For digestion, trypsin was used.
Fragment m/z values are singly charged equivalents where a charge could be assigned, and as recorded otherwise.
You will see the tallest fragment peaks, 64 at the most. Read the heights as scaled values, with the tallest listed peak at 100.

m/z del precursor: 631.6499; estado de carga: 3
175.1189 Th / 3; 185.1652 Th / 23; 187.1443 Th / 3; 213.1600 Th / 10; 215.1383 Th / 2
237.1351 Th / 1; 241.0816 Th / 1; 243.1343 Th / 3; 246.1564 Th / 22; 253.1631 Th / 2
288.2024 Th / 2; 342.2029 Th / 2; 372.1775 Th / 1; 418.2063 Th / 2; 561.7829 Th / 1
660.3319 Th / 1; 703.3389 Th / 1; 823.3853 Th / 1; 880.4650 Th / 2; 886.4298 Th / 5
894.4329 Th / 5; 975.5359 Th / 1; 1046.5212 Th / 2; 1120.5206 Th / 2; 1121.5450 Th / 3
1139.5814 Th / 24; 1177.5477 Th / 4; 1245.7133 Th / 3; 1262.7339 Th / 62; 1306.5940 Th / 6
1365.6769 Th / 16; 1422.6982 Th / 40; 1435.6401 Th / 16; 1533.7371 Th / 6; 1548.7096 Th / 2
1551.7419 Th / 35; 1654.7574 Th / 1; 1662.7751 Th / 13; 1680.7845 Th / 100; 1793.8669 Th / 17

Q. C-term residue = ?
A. Arginine, symbol R.

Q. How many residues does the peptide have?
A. Peptide length = 17 residues.

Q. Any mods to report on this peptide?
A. No, none to report.

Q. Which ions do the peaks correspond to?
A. y1 at 175.12, a2 at 185.17, b2 at 213.16, internal-IE-CO at 215.14, internal-IE at 243.13, y2 at 246.16, b3 at 342.20, internal-IEE at 372.18, y4 at 418.21, y10-NH3^2+ at 561.78, y6 at 660.33, y13-NH3^2+ at 703.34, y8 at 886.43, y10 at 1139.58, y12 at 1365.68, y13 at 1422.70, y14-H2O at 1533.74, y14 at 1551.74, y15-H2O at 1662.78, y15 at 1680.78, y16 at 1793.87

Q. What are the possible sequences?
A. VIEEGPEPRPELEGDAR
Match probability: 99%

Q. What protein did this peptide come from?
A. RNA helicase aquarius (LOC113498637, A0A7E5W2M8, Trichoplusia ni), residues 318 to 334.

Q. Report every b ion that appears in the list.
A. b2 and b3.